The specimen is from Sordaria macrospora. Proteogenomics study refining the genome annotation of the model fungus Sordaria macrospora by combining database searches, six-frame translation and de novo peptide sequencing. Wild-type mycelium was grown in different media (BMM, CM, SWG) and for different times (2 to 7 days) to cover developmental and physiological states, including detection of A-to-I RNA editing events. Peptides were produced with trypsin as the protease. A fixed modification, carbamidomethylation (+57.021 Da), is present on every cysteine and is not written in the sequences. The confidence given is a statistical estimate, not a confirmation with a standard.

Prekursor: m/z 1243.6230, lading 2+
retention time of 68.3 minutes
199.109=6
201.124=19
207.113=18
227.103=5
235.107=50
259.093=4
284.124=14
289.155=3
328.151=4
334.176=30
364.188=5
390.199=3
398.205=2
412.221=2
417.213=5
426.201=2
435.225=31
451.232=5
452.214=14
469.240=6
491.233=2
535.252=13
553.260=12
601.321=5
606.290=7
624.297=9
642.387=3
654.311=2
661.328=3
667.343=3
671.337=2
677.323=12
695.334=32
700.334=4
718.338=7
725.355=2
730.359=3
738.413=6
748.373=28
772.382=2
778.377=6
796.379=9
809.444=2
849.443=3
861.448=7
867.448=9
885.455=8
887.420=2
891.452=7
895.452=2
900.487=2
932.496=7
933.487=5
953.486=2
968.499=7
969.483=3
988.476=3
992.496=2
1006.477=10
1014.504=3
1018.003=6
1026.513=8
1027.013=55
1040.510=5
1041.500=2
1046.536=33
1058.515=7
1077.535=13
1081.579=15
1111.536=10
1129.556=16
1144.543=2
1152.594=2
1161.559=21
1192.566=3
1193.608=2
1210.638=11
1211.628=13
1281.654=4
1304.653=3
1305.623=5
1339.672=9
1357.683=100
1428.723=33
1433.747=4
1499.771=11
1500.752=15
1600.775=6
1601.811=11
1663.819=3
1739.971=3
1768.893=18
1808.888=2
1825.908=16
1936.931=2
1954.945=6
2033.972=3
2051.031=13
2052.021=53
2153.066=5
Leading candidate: AYVTPEGPATAAPVN[+0.9840]NALKETLEE
Posterior probability: 95%
Mods: deamidation on N15
Theoretical neutral mass: 2485.2224 Da
Share of listed intensity explained: 63%
Bond coverage: 15 of 23
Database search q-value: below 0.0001
Protein's organism: Sordaria macrospora
Precursor neutral mass: 2485.231 Da
Peak identities: 491.233 is y4, 748.373 is y6, 861.448 is y7, 932.496 is y8, 1046.536 is y9, 1161.559 is y10, 1357.683 is y12, 1428.723 is y13, 1499.771 is y14, 1768.893 is y17, 1825.908 is y18, 1954.945 is y19, 2052.021 is y20, 1026.513 is y20^2, 2153.066 is y21, 235.107 is b2, 334.176 is b3, 435.225 is b4, 661.328 is b6, 718.338 is b7, 1058.515 is b11, 1129.556 is b12, 259.093 is y2-18, 730.359 is y6-18, 1144.543 is y10-17, 1339.672 is y12-18, 1808.888 is y18-17, 1936.931 is y19-18, 2033.972 is y20-18, 1018.003 is y20-17^2, 417.213 is b4-18, 700.334 is b7-18, 969.483 is b10-18, 1040.510 is b11-18, 1111.536 is b12-18, 207.113 is a2, 199.109 is int. TP, 201.124 is int. VT, 227.103 is int. PE, 284.124 is int. PEG, 328.151 is int. TPE, 364.188 is int. YVT, 412.221 is int. PATAA, 426.201 is int. PVN[+0.9840]N, 452.214 is int. PEGPA, 553.260 is int. PEGPAT